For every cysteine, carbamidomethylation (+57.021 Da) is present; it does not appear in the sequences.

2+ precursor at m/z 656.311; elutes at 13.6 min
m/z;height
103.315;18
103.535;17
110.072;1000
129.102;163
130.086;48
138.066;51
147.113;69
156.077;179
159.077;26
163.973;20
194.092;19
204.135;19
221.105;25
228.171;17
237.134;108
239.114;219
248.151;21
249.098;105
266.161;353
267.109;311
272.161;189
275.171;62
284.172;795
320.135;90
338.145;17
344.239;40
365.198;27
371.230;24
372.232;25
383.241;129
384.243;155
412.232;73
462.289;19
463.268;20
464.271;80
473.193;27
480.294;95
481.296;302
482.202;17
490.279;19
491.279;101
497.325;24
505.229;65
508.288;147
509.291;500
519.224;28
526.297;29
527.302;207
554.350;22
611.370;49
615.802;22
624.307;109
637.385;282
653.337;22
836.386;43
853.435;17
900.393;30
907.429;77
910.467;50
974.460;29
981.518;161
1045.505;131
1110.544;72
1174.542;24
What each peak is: 147.113 y1+, 204.135 y2+, 275.171 y3+, 412.232 y4+, 974.460 y10+, 1045.505 y11+, 1174.542 y12+, 267.109 b2+, 338.145 b3+, 482.202 b5+, 900.393 b9+, 519.224 b10++, 129.102 y1-H2O+, 130.086 y1-NH3+, 653.337 y7-CH4SO+, 249.098 b2-H2O+, 320.135 b3-H2O+, 836.386 b9-CH4SO+, 239.114 a2+, 624.307 parent-CH4SO++, 110.072 imm H
Sequences that fit:
#1 HEAGSLSM(ox)AHAGK (confidence 99%)
Modifications: oxidation on M8
Calculated mass: 1310.6037 Da
Order not fixed by the main ion series: G4-S5, L6-A9

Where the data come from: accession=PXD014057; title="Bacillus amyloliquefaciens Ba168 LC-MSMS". The biological material was derived from Bacillus amyloliquefaciens. Conditions of this sample: strain: Ba168 (CGMCC 6462); material: culture supernatant proteins; medium: inorganic nitrogen medium (glucose, ammonium sulfate); time: 72 h; extract: ammonium sulfate precipitate, tryptic digest. Digestion: trypsin. The data come from Q Exactive.